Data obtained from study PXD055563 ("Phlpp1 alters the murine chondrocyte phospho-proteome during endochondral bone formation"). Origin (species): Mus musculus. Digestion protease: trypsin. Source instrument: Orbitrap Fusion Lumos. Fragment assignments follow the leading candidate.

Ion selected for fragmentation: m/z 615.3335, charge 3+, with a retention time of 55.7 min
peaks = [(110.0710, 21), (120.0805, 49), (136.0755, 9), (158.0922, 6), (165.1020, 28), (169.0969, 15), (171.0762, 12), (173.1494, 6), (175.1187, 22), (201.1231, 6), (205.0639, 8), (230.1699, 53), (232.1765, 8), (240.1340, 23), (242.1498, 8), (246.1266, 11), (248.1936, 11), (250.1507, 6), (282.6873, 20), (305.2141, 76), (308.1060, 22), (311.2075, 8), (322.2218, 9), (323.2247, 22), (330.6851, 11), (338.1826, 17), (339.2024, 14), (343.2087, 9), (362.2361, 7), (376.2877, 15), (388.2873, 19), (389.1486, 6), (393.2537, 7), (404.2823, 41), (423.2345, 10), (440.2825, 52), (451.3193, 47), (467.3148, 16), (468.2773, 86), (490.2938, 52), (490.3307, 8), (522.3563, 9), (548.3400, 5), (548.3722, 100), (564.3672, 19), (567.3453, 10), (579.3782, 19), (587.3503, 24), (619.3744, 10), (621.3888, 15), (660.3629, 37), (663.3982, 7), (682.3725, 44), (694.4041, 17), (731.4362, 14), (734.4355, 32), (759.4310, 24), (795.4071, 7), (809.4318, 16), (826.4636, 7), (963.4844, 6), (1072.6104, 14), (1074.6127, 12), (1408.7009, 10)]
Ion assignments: 451.3193 (y1 +K[TMTpro]), 564.3672 (y2 +P[Oxidation]), 282.6873 (y2^2), 621.3888 (y3 +G), 734.4355 (y4 +P[Oxidation]), 362.2361 (b1 +[TMTpro]-G), 490.2938 (b2 +Q), 660.3629 (b4 +P[Oxidation]G), 759.4310 (b5 +V), 963.4844 (b7 +M[Oxidation]G), 731.4362 (a5), 120.0805 (Imm-F), 305.2141 (intact tag)
Proposed peptide: [TMTpro]-GQP[Oxidation]GVM[Oxidation]GFP[Oxidation]GP[Oxidation]K[TMTpro] (confidence 65%) / something else (confidence 35%)
Measured neutral mass: 1842.979 Da